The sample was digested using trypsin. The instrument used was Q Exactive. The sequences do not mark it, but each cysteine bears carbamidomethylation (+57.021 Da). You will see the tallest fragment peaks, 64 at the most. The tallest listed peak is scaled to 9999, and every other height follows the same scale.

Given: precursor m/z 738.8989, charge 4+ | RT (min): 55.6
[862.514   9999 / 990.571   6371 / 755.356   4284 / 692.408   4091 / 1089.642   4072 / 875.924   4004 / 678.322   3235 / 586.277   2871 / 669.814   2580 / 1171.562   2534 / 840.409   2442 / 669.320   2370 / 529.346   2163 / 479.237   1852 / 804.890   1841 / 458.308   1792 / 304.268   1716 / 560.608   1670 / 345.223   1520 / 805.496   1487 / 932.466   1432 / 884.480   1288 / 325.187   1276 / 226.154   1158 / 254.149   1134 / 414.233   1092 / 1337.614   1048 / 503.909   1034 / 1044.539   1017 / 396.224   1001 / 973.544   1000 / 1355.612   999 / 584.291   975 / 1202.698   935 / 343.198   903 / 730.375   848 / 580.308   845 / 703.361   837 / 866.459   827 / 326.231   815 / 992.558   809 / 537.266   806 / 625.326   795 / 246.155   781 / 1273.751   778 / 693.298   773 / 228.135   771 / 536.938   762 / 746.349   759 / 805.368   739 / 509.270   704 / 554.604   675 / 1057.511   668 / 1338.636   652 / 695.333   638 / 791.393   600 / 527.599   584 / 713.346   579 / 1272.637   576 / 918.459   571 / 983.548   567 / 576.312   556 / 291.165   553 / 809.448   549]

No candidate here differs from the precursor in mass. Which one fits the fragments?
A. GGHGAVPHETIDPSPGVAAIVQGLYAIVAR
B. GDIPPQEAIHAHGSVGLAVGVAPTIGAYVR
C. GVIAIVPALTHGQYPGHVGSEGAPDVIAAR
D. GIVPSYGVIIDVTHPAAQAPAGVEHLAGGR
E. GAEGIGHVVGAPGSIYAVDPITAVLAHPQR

A: GGHGAVPHETIDPSPGVAAIVQGLYAIVAR.

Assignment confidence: firm, 99%
Fragment annotation:
- 228.135: VQ internal
- 246.155: y2
- 254.149: PGV internal
- 325.187: GAVP internal
- 345.223: y3
- 396.224: PGVAA internal
- 458.308: y4
- 479.237: b6
- 503.909: b16 3+
- 509.270: PSPGVA internal
- 529.346: y5
- 560.608: b18 3+
- 584.291: b19 3+
- 586.277: b12 2+
- 669.320: b14-H2O 2+
- 678.322: b14 2+
- 692.408: y6
- 695.333: b8-H2O
- 713.346: b8
- 746.349: b16-H2O 2+
- 755.356: b16 2+
- 804.890: b17 2+
- 805.496: y7
- 840.409: b18 2+
- 862.514: y8
- 875.924: b19 2+
- 932.466: b20 2+
- 973.544: y9-NH3
- 990.571: y9
- 1089.642: y10
- 1171.562: b12
- 1273.751: y12
- 1337.614: b14-H2O